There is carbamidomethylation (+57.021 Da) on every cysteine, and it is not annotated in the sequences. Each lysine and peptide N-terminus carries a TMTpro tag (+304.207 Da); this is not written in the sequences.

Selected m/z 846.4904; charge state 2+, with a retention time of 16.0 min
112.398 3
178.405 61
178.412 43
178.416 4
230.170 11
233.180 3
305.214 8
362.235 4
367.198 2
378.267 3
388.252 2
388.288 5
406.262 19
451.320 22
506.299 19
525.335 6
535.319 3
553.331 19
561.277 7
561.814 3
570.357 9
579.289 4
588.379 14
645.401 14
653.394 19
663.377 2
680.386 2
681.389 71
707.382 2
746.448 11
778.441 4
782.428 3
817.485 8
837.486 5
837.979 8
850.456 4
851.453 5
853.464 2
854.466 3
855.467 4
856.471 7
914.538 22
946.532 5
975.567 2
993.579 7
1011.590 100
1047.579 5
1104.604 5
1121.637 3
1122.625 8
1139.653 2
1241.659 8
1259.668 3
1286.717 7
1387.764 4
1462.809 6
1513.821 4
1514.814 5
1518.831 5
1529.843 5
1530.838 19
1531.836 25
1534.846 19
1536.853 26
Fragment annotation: 1011.590 y7; 681.389 b3; 914.538 y6; 451.320 y1; 406.262 b1; 506.299 y7++; 653.394 a3; 553.331 b2; 645.401 y3; 588.379 y2; 746.448 y4; 1241.659 b9; 1122.625 y8-NH3; 305.214 whole tag; 837.979 precursor-NH3++; 817.485 y5; 993.579 y7-H2O; 1286.717 y9; 561.277 PPATGH internal; 525.335 a2; 1047.579 b7; 837.486 precursor-H2O++; 1104.604 b8; 946.532 b6; 778.441 b4; 535.319 b2-H2O; 1121.637 y8-H2O; 378.267 a1; 561.814 y8-NH3++; 663.377 b3-H2O; 367.198 PPAT internal; 1139.653 y8
Putative peptide: TFQPPATGHK, confident
Theoretical neutral mass: 1690.9652 Da
Precursor error: +0.6 ppm
Matched intensity: 59%
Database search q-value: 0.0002
From protein: Gasdermin-D (GSDMD, P57764)
Stretches of unproven order: none

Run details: Sample: Homo sapiens. Sample details: strain: HCT116; material: cell lysate; extract: soluble fraction after 48-58 °C heat gradient; multiplexed treatments: water control, O-acetyl-ADP-ribose, ADP-ribose, nicotinamide, NAD, AMP (1 mM each). The digesting enzyme was trypsin. MS instrument: Orbitrap Fusion Lumos | fragmentation: HCD.